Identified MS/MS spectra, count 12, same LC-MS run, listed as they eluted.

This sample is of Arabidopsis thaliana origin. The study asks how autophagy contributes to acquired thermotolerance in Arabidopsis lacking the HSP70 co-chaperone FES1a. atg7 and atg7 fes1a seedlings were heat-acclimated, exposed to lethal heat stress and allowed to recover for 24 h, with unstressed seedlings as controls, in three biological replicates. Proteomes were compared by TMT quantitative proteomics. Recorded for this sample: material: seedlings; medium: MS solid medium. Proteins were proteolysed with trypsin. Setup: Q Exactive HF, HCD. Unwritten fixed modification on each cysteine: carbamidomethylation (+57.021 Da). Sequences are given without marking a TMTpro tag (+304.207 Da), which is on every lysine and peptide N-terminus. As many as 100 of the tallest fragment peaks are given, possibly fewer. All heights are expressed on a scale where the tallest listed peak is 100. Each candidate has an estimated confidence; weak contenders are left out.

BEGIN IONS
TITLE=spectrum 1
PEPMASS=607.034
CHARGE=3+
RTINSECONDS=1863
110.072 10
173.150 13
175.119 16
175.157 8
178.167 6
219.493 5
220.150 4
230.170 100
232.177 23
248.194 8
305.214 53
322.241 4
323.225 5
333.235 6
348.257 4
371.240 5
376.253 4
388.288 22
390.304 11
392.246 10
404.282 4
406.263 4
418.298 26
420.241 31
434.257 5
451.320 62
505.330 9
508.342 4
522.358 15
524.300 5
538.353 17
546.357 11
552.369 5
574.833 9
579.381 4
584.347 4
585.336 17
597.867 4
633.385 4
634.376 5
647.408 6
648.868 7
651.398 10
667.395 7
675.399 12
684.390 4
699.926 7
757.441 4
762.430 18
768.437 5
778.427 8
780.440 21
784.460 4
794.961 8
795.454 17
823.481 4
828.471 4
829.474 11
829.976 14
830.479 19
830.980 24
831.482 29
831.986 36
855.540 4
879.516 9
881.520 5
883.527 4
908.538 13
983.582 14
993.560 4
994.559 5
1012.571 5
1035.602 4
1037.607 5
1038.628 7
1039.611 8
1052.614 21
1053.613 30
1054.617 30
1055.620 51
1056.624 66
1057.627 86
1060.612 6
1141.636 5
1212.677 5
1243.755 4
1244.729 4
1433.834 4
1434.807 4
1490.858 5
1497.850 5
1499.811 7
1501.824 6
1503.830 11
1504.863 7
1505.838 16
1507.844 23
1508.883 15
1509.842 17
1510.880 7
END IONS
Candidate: DSKVEEAK picked at isotope +1 0.99
Modifications: only the fixed ones
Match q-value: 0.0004
Annotation: tag ion 305.21 | a1 392.25 | b1 420.24 | y1 451.32 | y2-NH3 505.33 | y2 522.36 | b5++ 584.35 | y3-H2O 633.39 | y3-NH3 634.38 | y6-H2O++ 647.41 | b6++ 648.87 | y3 651.40 | b7++ 684.39 | y7++ 699.93 | y4-H2O 762.43 | y4 780.44 | y5 879.52

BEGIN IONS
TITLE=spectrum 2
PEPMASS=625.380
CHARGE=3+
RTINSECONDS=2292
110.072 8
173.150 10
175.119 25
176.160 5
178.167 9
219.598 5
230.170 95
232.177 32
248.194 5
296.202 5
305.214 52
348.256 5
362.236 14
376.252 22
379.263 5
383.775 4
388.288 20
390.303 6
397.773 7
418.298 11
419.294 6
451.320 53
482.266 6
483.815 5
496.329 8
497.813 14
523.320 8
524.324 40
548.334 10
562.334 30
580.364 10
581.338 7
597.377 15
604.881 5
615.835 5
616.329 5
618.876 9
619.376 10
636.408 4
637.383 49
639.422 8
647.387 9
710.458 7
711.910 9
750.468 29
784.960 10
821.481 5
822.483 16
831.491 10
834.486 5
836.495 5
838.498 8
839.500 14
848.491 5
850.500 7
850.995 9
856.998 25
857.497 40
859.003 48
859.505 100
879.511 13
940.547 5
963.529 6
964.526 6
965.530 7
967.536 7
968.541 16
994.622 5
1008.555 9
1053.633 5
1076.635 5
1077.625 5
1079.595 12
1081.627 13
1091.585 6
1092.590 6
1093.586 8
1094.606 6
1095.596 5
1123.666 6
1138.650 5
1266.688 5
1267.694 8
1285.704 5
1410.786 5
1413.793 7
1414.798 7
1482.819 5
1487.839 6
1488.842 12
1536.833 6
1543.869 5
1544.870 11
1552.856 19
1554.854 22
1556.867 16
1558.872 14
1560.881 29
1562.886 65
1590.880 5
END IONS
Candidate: GKAEELGEK picked at isotope +1 0.99
Modifications: only the fixed ones
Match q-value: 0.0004
Annotation: tag ion 305.21 | b1 362.24 | b2++ 397.77 | y1 451.32 | b4++ 497.81 | b5++ 562.33 | y2 580.36 | b6++ 618.88 | precursor-NH3+++ 619.38 | y3 637.38 | b7++ 647.39 | b8++ 711.91 | y4 750.47 | y5 879.51 | b4 994.62 | y6 1008.56 | y7 1079.60 | b5 1123.67

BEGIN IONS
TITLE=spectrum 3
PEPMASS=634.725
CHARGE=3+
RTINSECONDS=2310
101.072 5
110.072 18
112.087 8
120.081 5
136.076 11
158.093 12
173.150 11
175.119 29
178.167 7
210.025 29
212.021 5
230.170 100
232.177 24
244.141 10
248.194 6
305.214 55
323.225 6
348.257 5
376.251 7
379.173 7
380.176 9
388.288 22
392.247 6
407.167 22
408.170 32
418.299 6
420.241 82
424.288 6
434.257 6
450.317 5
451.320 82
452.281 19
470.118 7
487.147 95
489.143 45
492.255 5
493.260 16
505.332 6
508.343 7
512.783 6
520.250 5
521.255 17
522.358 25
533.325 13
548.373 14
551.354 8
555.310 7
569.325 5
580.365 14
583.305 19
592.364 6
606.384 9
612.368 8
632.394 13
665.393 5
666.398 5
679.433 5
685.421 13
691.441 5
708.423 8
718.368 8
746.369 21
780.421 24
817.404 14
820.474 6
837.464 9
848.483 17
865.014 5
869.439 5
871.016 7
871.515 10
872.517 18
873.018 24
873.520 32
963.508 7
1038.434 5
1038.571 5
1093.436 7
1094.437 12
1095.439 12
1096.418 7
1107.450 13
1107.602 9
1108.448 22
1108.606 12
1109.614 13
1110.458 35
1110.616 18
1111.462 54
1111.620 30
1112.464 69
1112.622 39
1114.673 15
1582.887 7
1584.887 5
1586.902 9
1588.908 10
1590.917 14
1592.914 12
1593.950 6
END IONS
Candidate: DIVKEQEK picked at isotope +1 0.90
Modifications: only the fixed ones
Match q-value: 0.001
Annotation: imm Q 101.07 | tag ion 305.21 | a1 392.25 | b1 420.24 | y1 451.32 | a2 505.33 | b2 533.33 | y2 580.37 | b3 632.39 | y3 708.42 | y4 837.46

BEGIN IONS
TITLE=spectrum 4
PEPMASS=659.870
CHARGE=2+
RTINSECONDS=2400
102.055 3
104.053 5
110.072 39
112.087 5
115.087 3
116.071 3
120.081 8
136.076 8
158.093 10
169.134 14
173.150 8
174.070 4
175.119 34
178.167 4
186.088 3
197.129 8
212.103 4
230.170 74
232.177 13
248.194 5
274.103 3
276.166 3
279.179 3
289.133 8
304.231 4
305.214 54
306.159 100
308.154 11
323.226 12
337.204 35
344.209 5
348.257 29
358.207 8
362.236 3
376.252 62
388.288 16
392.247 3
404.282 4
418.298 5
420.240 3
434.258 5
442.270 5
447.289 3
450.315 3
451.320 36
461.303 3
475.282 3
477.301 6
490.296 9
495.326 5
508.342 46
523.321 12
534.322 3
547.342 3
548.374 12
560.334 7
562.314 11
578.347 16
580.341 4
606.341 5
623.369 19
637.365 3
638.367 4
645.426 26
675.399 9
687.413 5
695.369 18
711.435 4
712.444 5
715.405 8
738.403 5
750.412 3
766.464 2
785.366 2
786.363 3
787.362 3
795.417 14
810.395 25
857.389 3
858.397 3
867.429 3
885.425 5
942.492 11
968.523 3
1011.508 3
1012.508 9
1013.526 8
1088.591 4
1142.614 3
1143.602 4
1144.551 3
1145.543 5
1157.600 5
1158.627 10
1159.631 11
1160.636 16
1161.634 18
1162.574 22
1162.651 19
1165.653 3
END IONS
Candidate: AFGDDGK picked at isotope +1 0.98
Modifications: only the fixed ones
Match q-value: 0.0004
Annotation: imm F 120.08 | tag ion 305.21 | a1 348.26 | b1 376.25 | y1 451.32 | a2 495.33 | y2 508.34 | b2 523.32 | b3 580.34 | y3-NH3 606.34 | y3 623.37 | b4 695.37 | y5 795.42 | b5 810.40 | y6 942.49

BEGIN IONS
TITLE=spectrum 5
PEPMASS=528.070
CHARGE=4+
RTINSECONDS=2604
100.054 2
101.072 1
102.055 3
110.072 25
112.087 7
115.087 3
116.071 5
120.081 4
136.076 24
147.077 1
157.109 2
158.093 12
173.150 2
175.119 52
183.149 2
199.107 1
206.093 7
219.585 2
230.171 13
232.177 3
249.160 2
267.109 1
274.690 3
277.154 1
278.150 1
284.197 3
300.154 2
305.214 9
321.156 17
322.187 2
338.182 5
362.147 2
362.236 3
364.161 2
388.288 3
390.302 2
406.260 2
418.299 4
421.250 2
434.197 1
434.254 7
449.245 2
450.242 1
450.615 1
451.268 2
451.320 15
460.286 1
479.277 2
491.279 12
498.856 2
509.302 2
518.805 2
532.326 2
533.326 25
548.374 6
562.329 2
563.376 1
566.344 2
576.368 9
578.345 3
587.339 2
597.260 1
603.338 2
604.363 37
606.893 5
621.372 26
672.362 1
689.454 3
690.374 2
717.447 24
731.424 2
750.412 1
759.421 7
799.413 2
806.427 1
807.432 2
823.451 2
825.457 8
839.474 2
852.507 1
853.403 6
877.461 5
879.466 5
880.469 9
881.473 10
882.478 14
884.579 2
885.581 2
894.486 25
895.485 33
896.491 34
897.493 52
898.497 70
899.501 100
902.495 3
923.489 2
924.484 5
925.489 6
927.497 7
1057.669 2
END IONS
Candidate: LDPEHSELKK picked at isotope +1 0.90
Modifications: only the fixed ones
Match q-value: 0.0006
Annotation: imm E 102.06 | imm H 110.07 | tag ion 305.21 | a1 390.30 | b1 418.30 | y6+++ 450.62 | y1 451.32 | y3++ 498.86 | b2 533.33 | y4++ 563.38 | y5++ 606.89 | y7-NH3++ 731.42 | b4 759.42

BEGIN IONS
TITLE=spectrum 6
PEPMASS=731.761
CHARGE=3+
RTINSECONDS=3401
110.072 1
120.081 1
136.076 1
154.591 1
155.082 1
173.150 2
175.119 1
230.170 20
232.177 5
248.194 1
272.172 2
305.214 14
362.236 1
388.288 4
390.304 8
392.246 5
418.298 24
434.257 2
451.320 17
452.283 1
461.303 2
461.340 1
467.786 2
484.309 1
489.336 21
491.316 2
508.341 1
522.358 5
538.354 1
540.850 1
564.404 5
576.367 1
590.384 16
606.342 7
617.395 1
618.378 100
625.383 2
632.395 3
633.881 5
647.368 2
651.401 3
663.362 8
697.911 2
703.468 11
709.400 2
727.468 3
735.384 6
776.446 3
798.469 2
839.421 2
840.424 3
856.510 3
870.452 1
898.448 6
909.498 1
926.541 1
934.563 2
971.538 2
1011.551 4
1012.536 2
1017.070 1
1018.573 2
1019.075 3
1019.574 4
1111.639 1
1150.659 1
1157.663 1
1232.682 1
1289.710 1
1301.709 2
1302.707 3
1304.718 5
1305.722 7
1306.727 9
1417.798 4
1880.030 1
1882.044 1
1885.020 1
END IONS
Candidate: EKTLADQFEAK picked at isotope +1 0.90
Modifications: only the fixed ones
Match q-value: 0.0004
Annotation: imm F 120.08 | tag ion 305.21 | b1 434.26 | y1 451.32 | b3++ 484.31 | y2 522.36 | b4++ 540.85 | b5++ 576.37 | b6++ 633.88 | y3 651.40 | b7++ 697.91 | y4 798.47 | y5-NH3 909.50

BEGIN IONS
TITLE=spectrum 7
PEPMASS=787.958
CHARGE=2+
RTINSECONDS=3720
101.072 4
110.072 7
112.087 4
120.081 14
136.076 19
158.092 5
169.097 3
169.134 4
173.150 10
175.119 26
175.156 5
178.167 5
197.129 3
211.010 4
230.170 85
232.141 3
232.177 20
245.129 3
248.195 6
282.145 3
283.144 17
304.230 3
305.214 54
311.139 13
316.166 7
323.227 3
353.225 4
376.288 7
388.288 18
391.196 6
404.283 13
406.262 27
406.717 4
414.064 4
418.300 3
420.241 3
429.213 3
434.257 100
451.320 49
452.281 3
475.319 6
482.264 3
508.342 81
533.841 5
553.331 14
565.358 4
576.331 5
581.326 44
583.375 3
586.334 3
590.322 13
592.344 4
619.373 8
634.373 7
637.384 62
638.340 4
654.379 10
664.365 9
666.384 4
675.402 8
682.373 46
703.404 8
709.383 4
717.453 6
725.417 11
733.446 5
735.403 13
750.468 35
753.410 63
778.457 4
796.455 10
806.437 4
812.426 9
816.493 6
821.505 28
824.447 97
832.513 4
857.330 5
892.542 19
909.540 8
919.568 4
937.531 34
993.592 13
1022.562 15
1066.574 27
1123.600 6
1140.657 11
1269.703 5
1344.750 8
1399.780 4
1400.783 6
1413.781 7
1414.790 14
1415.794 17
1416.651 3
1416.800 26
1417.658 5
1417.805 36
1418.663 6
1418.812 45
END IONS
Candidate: EFTAAIEGK picked at isotope +1 0.99
Modifications: only the fixed ones
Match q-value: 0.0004
Annotation: imm F 120.08 | tag ion 305.21 | int(FTAA) 391.20 | a1 406.26 | b1 434.26 | y1 451.32 | y2 508.34 | a2 553.33 | b2 581.33 | y3-H2O 619.37 | y3 637.38 | a3 654.38 | b3-H2O 664.37 | b3 682.37 | a4 725.42 | y4-NH3 733.45 | b4-H2O 735.40 | y4 750.47 | b4 753.41 | precursor-H2O++ 778.46 | a5 796.46 | b5-H2O 806.44 | y5 821.51 | b5 824.45 | y6 892.54 | a6 909.54 | b6 937.53 | y7 993.59 | b7 1066.57 | b8 1123.60 | y8 1140.66

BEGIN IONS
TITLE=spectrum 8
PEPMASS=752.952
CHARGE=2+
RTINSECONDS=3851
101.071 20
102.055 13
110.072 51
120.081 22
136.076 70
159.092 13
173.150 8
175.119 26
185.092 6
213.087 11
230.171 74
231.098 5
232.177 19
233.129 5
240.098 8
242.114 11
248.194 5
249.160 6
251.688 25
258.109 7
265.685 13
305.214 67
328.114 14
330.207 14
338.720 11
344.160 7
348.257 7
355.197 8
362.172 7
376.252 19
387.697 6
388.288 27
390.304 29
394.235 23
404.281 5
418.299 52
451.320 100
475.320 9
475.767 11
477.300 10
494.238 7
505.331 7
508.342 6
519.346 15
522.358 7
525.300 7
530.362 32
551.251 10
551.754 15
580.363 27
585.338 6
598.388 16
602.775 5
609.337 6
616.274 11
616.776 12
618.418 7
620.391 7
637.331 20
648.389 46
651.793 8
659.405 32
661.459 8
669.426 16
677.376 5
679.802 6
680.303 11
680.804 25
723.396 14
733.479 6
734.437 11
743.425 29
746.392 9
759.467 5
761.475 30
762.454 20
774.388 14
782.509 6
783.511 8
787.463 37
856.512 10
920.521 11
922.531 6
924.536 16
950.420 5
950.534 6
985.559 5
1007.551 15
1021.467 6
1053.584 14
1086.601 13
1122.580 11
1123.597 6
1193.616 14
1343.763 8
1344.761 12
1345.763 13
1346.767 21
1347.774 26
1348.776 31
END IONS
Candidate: LTELYEK picked at isotope +1 0.99
Modifications: only the fixed ones
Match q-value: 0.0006
Annotation: imm E 102.06 | imm Y 136.08 | tag ion 305.21 | a1 390.30 | b1 418.30 | y1 451.32 | b2 519.35 | y2 580.36 | a3 620.39 | b3 648.39 | a4 733.48 | y3 743.43 | b4 761.48 | y4 856.51 | b5 924.54 | y5 985.56 | b6 1053.58 | y6 1086.60

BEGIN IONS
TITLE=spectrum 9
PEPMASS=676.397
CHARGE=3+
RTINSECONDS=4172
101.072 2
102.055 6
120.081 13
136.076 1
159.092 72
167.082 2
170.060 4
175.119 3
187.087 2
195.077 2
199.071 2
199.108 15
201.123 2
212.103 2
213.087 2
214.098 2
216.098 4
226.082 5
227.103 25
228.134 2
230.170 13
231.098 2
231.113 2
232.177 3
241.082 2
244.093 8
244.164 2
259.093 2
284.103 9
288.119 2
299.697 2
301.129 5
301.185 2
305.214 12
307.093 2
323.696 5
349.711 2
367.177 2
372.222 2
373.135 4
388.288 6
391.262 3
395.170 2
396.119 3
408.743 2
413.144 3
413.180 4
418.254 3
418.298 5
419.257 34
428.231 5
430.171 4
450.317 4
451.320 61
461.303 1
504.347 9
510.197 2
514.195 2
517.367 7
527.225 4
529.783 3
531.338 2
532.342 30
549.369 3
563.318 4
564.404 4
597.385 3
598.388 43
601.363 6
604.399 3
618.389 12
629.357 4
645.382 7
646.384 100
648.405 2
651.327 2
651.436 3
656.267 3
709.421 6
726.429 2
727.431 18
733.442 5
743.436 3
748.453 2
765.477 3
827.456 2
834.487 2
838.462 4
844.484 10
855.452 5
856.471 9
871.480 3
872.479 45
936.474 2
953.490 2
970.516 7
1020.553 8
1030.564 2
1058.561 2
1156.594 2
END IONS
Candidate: LVSETADLQNSIK picked at isotope +1 0.90
Modifications: only the fixed ones
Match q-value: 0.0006
Annotation: imm Q 101.07 | imm E 102.06 | tag ion 305.21 | b1 418.30 | y1 451.32 | b2 517.37 | y2 564.40 | b3 604.40 | y3 651.44 | b4 733.44 | y4-NH3 748.45 | y4 765.48 | b5 834.49 | b7 1020.55

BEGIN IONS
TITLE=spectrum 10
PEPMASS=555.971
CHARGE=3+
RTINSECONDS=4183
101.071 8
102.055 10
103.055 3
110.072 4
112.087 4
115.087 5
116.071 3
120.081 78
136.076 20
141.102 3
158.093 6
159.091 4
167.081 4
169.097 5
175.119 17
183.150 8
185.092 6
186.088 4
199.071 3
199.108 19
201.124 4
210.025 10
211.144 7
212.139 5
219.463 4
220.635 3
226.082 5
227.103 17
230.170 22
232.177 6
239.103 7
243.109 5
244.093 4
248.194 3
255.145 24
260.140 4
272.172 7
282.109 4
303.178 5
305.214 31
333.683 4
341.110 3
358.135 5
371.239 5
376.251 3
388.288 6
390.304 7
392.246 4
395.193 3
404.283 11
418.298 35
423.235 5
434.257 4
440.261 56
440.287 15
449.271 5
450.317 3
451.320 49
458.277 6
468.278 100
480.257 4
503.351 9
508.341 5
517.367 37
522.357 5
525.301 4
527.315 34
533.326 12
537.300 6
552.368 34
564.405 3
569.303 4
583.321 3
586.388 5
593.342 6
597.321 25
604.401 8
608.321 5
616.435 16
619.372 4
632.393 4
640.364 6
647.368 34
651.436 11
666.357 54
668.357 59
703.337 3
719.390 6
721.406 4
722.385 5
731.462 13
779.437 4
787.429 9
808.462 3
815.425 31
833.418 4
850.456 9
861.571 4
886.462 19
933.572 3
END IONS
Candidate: YEAFALPEPAPR picked at isotope +1 0.99
Modifications: only the fixed ones
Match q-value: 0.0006
Annotation: imm E 102.06 | imm R-NH3 112.09 | imm F 120.08 | imm Y 136.08 | int(PA-CO) 141.10 | y1-NH3 158.09 | int(PA) 169.10 | y1 175.12 | int(LP-CO) 183.15 | int(PE-CO) 199.11 | int(LP) 211.14 | y4++ 220.64 | int(PE) 227.10 | y2-NH3 255.15 | y2 272.17 | tag ion 305.21 | y6++ 333.68 | int(PEPA) 395.19 | y4-NH3 423.24 | y4 440.26 | a1 440.29 | b1 468.28 | y5 569.30 | b2 597.32 | a3 640.36 | y6 666.36 | b3 668.36 | y7 779.44 | a4 787.43 | b4 815.43 | b5 886.46

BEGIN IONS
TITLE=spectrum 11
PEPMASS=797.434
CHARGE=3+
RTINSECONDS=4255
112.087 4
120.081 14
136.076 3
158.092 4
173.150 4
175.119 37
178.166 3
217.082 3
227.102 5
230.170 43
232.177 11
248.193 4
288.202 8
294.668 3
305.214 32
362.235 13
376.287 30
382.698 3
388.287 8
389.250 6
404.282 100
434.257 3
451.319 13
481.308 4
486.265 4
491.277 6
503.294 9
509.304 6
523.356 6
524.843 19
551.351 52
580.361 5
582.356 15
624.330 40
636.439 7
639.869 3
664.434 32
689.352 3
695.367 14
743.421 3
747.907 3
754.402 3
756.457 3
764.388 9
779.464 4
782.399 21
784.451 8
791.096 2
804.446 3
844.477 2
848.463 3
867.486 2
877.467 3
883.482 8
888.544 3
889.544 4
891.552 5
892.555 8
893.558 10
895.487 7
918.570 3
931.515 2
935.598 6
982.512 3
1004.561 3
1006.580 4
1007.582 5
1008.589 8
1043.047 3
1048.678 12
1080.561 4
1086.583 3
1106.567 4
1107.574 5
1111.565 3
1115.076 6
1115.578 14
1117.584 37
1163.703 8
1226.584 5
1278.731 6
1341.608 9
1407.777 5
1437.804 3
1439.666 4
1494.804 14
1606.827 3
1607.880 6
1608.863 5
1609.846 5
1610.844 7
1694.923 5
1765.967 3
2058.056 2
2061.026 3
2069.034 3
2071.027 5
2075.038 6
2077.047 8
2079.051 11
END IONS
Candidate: GFDASLSEDDIKNTLR picked at isotope +1 0.99
Modifications: only the fixed ones
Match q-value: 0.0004
Annotation: imm R-NH3 112.09 | imm F 120.08 | y1-NH3 158.09 | y1 175.12 | y2 288.20 | tag ion 305.21 | b1 362.24 | y3 389.25 | a2 481.31 | y4-NH3 486.27 | y4 503.29 | b2 509.30 | y6++ 524.84 | y7++ 582.36 | b3 624.33 | y8++ 639.87 | b4 695.37 | y10++ 747.91 | a5 754.40 | b5-H2O 764.39 | b5 782.40 | precursor-H2O+++ 791.10 | y11++ 804.45 | a6 867.49 | b6-H2O 877.47 | y13++ 883.48 | b6 895.49 | y5-NH3 918.57 | y5 935.60 | b7 982.51 | y6 1048.68 | b8 1111.57 | y7 1163.70 | b9 1226.58 | y8 1278.73 | b10 1341.61 | y9 1407.78 | y10 1494.80 | y11 1607.88 | y12 1694.92 | y13 1765.97

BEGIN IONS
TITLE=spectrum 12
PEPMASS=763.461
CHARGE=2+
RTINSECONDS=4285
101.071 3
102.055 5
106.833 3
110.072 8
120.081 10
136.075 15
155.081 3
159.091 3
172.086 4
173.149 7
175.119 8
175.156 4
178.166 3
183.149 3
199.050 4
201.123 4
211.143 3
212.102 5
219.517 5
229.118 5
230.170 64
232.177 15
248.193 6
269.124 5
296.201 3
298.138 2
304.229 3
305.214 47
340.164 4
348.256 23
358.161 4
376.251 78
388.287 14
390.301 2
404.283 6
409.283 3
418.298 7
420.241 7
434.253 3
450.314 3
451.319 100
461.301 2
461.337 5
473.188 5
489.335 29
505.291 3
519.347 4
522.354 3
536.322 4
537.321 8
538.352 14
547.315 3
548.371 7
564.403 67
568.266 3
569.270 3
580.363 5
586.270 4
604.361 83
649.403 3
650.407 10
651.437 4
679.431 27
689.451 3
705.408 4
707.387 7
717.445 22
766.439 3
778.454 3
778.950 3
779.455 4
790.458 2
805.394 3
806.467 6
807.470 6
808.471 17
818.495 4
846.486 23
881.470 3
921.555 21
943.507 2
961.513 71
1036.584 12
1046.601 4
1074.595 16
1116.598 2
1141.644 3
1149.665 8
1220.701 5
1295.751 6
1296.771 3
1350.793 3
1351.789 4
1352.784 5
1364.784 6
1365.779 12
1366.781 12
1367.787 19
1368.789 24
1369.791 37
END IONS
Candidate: AIDLEDIK picked at isotope +1 0.99
Modifications: only the fixed ones
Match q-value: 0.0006
Annotation: imm E 102.06 | int(ID-CO) 201.12 | int(ID) 229.12 | tag ion 305.21 | a1 348.26 | int(DLE) 358.16 | b1 376.25 | y1 451.32 | a2 461.34 | int(DLED) 473.19 | b2 489.34 | y2 564.40 | b3 604.36 | y3 679.43 | a4 689.45 | b4 717.45 | y4-H2O 790.46 | y4 808.47 | a5 818.50 | b5 846.49 | y5 921.56 | b6-H2O 943.51 | b6 961.51 | y6 1036.58 | a7 1046.60 | b7 1074.60 | y7 1149.67